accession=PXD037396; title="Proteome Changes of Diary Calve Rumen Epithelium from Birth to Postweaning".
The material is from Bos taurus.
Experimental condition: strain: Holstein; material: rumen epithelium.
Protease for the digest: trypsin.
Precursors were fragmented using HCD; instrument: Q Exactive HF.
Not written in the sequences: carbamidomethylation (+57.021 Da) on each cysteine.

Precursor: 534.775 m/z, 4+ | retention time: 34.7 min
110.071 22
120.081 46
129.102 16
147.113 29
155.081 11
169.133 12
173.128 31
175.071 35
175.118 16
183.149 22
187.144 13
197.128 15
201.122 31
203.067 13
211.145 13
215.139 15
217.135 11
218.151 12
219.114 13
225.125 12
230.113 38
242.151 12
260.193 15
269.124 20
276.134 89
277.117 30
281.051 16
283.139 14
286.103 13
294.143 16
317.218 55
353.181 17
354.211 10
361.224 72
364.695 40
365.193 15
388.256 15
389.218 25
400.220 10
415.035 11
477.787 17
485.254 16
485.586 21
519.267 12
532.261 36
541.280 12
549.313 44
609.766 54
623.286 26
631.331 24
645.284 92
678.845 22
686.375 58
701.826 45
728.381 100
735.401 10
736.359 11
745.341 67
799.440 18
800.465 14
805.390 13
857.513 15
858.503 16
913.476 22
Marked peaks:
175.12 y1
532.26 y4
631.33 y5
728.38 y6
364.70 y6^2
400.22 y7^2
913.48 y8
541.28 y10^2
203.07 b2
286.10 b3-H2O
736.36 b7-H2O
519.27 b10-H2O^2
175.07 a2
283.14 internal PAN
110.07 imm. H
Shortlist:
1) DSTLSLHLSTPANAPVGHYR - high
Explained intensity: 23%; Cleavages seen: 8 of 19; Protein: Protein-glutamine gamma-glutamyltransferase 2 (TGM2, P51176); Location: 97-116; Species: Bos taurus; Measured neutral mass: 2135.071 Da